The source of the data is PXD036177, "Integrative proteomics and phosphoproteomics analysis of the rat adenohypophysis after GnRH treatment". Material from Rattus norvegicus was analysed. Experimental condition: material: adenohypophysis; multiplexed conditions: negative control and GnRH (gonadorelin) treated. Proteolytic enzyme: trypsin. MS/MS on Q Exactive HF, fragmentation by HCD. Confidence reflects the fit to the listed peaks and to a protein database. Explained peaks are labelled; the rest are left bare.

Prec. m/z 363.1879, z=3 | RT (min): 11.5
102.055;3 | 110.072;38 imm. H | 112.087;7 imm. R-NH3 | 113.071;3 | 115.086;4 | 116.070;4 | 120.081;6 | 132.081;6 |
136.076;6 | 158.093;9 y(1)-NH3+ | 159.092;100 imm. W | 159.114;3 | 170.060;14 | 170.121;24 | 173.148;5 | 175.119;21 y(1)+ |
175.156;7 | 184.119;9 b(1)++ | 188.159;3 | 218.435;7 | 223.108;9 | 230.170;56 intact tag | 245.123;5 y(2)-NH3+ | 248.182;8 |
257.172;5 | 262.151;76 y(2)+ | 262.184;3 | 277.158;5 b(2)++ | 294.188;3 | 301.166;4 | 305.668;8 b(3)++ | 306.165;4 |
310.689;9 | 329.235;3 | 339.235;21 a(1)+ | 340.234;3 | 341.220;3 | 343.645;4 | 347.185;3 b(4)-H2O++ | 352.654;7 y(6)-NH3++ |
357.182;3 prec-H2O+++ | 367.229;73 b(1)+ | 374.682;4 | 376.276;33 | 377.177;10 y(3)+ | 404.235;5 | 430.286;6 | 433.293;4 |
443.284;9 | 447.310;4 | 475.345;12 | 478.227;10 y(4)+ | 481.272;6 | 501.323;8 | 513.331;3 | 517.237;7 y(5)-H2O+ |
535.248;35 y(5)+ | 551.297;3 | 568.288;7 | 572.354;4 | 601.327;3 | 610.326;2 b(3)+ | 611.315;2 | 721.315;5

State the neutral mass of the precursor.
The m/z less the proton mass (1.00728), all multiplied by 3, is 1086.542 Da.

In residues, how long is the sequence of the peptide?
7 residues.

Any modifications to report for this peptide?
Yes. Modification(s): a TMT 6/10/11-plex tag on the N-terminus.

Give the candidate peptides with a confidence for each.
1. [TMT6plex]-HWGTDSR (99%)

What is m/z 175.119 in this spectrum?
The annotation at m/z 175.119 is y(1)+, which stands for the last residue (R), charge 1+.

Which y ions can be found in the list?
y1, y2, y3, y4 and y5.